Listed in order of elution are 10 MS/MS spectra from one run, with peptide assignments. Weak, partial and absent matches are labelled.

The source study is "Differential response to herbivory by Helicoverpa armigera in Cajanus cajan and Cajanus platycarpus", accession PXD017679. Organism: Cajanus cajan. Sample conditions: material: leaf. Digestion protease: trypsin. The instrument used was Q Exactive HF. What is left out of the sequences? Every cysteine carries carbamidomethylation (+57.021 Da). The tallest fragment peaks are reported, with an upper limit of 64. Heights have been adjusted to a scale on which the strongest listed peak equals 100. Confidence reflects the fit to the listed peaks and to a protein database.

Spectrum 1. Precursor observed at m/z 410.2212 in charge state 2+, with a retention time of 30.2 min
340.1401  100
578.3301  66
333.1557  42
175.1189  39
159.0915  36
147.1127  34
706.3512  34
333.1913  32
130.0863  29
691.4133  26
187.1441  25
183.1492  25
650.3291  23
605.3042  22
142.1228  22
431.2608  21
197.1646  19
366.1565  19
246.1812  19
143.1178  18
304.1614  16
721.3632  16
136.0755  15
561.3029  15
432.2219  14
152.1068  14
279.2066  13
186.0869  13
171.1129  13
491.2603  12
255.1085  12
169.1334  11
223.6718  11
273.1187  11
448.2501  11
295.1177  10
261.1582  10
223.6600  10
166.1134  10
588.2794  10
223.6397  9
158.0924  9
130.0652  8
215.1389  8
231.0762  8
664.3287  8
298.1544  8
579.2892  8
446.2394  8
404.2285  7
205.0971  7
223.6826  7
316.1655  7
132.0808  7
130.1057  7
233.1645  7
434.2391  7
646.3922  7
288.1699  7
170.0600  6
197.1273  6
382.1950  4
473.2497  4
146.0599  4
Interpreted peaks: imm(W) at 159.0915, y_1 at 147.1127, y_6 at 706.3512, y_2 at 333.1913, y_1-NH3 at 130.0863, a_2 at 187.1441, y_5 at 605.3042, y_4 at 491.2603, internal-TNG-H2O at 255.1085, internal-TNG at 273.1187, y_5-NH3 at 588.2794, b_2 at 215.1389, y_2-NH3 at 316.1655, y_3 at 434.2391, b_2-H2O at 197.1273, y_4-H2O at 473.2497
Proposed sequence: LTNGTWK (0.98)

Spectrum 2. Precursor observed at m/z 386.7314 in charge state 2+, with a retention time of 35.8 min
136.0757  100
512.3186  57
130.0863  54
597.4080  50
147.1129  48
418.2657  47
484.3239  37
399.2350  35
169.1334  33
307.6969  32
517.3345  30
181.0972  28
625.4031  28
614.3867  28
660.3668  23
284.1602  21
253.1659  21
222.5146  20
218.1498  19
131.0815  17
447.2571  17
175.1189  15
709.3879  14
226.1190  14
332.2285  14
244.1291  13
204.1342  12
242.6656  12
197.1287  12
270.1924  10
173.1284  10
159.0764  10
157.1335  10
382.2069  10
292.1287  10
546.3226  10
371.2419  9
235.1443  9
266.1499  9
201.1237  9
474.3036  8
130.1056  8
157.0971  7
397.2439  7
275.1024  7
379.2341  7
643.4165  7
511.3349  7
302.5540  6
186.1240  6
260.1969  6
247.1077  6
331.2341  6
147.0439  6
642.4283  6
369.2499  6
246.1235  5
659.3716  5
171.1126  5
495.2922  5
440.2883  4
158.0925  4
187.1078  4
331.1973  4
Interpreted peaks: y_1-NH3 at 130.0863, y_1 at 147.1129, y_4 at 418.2657, y_6++ at 307.6969, y_5 at 517.3345, y_6 at 614.3867, internal-SPV at 284.1602, y_2 at 218.1498, a_2 at 131.0815, b_2 at 159.0764, internal-SPV-H2O at 266.1499, y_2-NH3 at 201.1237, internal-PVSL at 397.2439, y_3 at 331.2341
Proposed sequence: ASPVSLAK (0.95)

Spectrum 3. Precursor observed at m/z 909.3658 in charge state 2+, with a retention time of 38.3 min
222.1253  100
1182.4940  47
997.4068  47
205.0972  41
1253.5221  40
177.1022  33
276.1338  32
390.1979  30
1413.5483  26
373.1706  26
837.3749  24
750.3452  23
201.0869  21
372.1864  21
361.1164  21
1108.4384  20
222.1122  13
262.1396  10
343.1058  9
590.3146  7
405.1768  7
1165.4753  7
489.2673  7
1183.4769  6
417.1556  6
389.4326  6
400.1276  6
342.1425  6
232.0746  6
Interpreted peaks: none made
Proposed sequence: not identified

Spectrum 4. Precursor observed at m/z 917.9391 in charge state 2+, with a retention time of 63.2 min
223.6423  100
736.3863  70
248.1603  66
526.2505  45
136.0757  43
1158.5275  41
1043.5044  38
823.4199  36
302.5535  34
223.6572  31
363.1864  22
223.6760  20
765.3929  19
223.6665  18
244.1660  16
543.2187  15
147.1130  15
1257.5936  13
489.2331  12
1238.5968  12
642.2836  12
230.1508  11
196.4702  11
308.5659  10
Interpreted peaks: none made
Proposed sequence: no peptide assigned

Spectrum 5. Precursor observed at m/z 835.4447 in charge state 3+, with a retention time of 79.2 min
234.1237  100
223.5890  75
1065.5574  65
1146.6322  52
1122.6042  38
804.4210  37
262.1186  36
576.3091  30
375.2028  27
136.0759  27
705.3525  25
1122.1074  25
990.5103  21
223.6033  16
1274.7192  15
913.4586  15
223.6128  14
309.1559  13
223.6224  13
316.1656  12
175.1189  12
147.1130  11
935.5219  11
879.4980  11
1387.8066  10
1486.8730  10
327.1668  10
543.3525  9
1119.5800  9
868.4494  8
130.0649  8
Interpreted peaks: none made
Proposed sequence: no peptide assigned

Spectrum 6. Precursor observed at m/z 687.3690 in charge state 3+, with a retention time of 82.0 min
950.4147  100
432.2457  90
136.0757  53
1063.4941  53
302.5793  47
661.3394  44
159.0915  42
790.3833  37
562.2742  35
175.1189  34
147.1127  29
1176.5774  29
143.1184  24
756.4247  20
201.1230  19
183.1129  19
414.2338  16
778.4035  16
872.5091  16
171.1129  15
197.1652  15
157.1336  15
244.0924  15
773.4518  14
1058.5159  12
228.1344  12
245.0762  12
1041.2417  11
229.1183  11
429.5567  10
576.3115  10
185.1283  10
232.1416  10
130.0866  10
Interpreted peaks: y_8 at 950.4147, y_9 at 1063.4941, y_6 at 661.3394, imm(W) at 159.0915, y_7 at 790.3833, y_5 at 562.2742, y_1 at 175.1189, y_10 at 1176.5774, b_7 at 756.4247, internal-LS at 201.1230, internal-LS-H2O at 183.1129, internal-AL-CO at 157.1336, internal-EV at 229.1183, internal-AL at 185.1283
Proposed sequence: KLQALSDKLICEVSGGWR (0.90)

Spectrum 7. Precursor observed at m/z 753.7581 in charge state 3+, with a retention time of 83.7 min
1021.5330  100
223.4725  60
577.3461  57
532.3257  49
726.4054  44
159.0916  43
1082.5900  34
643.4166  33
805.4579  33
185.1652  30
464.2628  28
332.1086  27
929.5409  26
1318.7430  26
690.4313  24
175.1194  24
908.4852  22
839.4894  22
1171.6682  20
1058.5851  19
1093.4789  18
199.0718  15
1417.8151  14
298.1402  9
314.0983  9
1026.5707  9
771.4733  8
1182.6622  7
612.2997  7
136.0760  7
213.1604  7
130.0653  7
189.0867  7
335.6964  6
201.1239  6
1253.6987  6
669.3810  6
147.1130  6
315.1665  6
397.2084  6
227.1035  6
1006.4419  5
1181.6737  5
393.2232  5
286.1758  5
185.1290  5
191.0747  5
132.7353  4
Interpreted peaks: y_6 at 643.4166, a_2 at 185.1652, y_10 at 929.5409, y_13 at 1318.7430, y_12 at 1171.6682, y_11 at 1058.5851, y_14 at 1417.8151, y_8 at 771.4733, b_2 at 213.1604, y_1 at 147.1130, internal-QSV at 315.1665, b_4-H2O at 397.2084, internal-SVV at 286.1758
Proposed sequence: IVDSIQSVVFIEGTGAPGTIKK (0.90)

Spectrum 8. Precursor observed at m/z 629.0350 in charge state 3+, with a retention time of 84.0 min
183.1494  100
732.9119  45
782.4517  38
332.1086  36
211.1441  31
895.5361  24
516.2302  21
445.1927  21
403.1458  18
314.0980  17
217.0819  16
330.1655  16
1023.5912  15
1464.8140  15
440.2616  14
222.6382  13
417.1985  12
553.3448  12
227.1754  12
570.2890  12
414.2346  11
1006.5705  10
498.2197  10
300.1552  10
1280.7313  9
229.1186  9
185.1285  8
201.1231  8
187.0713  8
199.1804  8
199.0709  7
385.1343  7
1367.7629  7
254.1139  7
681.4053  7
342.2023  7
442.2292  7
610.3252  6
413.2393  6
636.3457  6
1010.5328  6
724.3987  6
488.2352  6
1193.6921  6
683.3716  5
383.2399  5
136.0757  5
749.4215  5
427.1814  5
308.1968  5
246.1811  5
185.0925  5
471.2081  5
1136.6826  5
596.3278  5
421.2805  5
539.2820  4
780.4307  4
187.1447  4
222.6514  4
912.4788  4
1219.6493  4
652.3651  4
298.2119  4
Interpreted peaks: none made
Proposed sequence: not identified

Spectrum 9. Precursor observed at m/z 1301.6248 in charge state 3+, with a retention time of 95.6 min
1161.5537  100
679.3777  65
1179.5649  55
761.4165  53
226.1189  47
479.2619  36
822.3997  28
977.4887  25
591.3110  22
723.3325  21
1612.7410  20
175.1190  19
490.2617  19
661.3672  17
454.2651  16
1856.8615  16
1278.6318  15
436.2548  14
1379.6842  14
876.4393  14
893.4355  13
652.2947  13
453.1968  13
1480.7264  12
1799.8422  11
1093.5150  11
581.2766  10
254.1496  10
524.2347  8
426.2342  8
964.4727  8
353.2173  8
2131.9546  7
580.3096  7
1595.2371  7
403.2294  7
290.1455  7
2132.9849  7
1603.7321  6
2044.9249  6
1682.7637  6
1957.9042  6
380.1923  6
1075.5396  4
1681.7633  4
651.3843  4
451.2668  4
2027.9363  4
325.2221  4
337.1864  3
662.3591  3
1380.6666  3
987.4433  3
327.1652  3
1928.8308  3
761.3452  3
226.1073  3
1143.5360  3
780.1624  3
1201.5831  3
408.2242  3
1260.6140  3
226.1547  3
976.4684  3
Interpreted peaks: none made
Proposed sequence: none found

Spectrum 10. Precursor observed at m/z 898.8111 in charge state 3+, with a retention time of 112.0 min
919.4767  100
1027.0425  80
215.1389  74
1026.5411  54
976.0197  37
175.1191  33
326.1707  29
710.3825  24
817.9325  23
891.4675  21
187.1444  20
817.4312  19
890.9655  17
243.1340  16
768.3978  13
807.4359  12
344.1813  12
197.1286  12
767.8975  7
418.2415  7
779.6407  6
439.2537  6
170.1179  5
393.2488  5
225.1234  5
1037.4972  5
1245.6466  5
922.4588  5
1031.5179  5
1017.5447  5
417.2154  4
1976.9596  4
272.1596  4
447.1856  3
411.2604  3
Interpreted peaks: none made
Proposed sequence: unidentified